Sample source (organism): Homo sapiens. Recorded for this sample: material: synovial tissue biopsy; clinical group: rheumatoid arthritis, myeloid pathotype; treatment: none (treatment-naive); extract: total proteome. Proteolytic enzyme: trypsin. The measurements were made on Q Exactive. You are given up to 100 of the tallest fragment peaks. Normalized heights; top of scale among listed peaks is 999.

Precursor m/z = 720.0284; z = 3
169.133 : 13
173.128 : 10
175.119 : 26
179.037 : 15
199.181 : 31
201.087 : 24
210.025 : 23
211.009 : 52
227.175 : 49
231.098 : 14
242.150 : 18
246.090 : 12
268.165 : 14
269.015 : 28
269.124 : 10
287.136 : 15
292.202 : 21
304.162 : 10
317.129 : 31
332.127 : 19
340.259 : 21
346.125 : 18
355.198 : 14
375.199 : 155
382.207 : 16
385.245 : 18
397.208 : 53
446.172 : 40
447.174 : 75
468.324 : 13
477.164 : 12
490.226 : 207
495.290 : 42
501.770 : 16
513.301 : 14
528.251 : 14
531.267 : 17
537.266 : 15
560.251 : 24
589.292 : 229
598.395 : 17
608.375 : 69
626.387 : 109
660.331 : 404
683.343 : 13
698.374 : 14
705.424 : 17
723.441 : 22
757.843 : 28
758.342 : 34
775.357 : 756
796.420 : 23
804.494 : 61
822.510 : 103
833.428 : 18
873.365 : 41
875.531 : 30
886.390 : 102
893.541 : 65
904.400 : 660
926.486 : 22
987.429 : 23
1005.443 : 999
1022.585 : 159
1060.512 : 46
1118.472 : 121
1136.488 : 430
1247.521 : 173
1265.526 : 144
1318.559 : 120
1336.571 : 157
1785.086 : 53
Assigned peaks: 1005.443 y(9); 775.357 y(7); 904.400 y(8); 1136.488 y(10); 660.331 y(6); 589.292 y(5); 490.226 y(4); 1247.521 y(11)-H2O; 1022.585 b(10); 1336.571 y(12); 375.199 y(3); 1265.526 y(11); 1118.472 y(10)-H2O; 1318.559 y(12)-H2O; 626.387 b(6); 822.510 b(8); 886.390 y(8)-H2O; 608.375 b(6)-H2O; 893.541 b(9); 804.494 b(8)-H2O; 397.208 internal PVAQ[Deamidated]; 227.175 b(2); 758.342 y(14)-H2O²⁺+i; 199.181 a(2); 875.531 b(9)-H2O; 757.843 y(14)-H2O²⁺; 175.119 y(1); 201.087 internal AQ[Deamidated]; 987.429 y(9)-H2O; 723.441 b(7); 340.259 b(3); 332.127 internal AQ[Deamidated]M; 346.125 internal TED; 242.150 internal LQ; 705.424 b(7)-H2O; 598.395 a(6); 287.136 y(2)-NH3; 528.251 internal PVAQ[Deamidated]M; 268.165 internal PVA; 355.198 internal GTPV; 231.098 internal TE; 477.164 internal MTED; 304.162 y(2)
Possible peptides:
1. ILLQGTPVAQ[Deamidated]MTEDAVDAER, probability 0.99
Calculated mass: 2157.0623 Da
Error: +0.5 ppm
Bond coverage: 16 of 19
Source protein: Complement C3 (C3, P01024)
Species: Homo sapiens
Measured neutral mass: 2157.063 Da
Order taken from the database: Q4-T6